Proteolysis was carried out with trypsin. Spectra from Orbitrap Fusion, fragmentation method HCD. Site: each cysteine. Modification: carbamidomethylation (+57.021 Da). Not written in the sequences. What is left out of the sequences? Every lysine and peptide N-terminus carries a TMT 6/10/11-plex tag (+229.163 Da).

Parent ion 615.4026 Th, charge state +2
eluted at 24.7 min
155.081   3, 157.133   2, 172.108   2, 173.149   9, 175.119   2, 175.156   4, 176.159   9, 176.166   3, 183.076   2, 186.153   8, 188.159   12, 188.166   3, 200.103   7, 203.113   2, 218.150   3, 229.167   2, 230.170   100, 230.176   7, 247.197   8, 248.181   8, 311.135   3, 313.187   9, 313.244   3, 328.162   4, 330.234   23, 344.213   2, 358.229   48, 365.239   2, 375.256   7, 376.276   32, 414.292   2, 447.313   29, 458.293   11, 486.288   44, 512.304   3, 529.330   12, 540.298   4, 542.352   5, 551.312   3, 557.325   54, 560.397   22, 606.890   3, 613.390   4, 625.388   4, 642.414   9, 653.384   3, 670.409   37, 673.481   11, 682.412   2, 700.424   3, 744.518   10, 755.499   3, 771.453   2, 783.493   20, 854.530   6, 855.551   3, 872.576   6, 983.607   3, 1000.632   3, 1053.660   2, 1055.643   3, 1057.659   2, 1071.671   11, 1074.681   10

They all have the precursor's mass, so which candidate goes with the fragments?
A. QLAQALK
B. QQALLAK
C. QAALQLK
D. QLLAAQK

Which one? B, QQALLAK.

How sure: 99%
Annotation: 172.108 = int. QA-CO | 200.103 = int. QA | 230.170 = whole tag | 313.187 = int. QAL | 330.234 = a1 | 358.229 = b1 | 376.276 = y1 | 447.313 = y2 | 458.293 = a2 | 486.288 = b2 | 529.330 = a3 | 540.298 = b3-NH3 | 557.325 = b3 | 560.397 = y3 | 606.890 = prec-NH3 2+ | 642.414 = a4 | 653.384 = b4-NH3 | 670.409 = b4 | 673.481 = y4 | 744.518 = y5 | 755.499 = a5 | 783.493 = b5 | 854.530 = b6 | 855.551 = y6-NH3 | 872.576 = y6